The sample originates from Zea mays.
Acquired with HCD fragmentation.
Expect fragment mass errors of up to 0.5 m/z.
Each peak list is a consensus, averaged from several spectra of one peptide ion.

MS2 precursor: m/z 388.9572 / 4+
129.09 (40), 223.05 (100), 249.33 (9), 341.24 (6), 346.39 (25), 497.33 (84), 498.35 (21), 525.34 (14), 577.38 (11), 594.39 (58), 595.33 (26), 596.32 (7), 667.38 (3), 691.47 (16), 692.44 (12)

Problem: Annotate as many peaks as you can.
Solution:
y4: 497.33
y4 2+: 249.33
y5: 594.39
y6: 691.47
y6 2+: 346.39
b7-H3PO4: 667.38
b11 2+ or y5-NH3: 577.38
y4 13C: 498.35
y5 13C: 595.33

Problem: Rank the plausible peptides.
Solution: AVS(+79.97)PMKAPPPPPKR - 0.99

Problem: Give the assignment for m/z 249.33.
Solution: The ion observed at m/z 249.33 is y4 2+. It represents the last 4 residues (PPKR), charge 2+.

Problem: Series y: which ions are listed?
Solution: y4, y5 and y6.